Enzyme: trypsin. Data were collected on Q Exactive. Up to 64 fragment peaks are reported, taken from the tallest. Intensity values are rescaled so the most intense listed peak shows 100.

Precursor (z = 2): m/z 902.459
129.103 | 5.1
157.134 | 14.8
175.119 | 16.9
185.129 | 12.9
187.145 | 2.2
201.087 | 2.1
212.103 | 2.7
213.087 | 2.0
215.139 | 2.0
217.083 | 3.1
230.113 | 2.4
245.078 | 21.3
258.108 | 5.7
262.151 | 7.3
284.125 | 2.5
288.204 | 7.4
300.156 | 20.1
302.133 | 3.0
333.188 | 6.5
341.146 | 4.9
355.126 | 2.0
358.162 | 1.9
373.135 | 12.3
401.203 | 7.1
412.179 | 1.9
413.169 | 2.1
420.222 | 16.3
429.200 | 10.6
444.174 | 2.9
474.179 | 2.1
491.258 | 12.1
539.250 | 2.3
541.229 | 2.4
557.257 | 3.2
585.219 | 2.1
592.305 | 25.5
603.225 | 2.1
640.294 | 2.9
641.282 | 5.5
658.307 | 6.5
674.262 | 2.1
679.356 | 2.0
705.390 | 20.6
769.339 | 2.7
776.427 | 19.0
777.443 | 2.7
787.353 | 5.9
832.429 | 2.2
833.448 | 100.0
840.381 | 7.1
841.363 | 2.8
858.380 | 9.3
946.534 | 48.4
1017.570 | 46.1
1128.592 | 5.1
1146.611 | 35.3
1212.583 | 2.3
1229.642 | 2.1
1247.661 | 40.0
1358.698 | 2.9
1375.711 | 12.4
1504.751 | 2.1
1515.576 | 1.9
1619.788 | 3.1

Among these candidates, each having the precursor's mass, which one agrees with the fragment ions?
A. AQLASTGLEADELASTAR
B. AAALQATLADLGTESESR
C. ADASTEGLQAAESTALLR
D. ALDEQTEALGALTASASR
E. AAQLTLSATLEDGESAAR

D
Matched fragment ions of the b and y series: 1 for A, 2 for B, 3 for C, 23 for D and 1 for E.

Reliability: 99%
Annotated peaks:
a2 157.134
y1 175.119
b2 185.129
internal LT-CO 187.145
internal EA 201.087
internal QT-H2O 212.103
internal LT 215.139
internal DE-CO 217.083
internal QT 230.113
internal DE 245.078
internal EQ 258.108
y2 262.151
internal TEA-H2O 284.125
b3 300.156
internal TEA 302.133
y3 333.188
internal DEQ-H2O 355.126
internal LDE 358.162
internal DEQ 373.135
a4 401.203
y4 420.222
b4 429.200
y5 491.258
b5-H2O 539.250
b5 557.257
y6 592.305
b6-H2O 640.294
b6-NH3 641.282
b6 658.307
y14-H2O 2+ 679.356
y7 705.390
b7-H2O 769.339
y8 776.427
b7 787.353
y9 833.448
b8-H2O 840.381
b8-NH3 841.363
b8 858.380
y10 946.534
y11 1017.570
y12-H2O 1128.592
y12 1146.611
y13-H2O 1229.642
y13 1247.661
y14-NH3 1358.698
y14 1375.711
y15 1504.751
y16 1619.788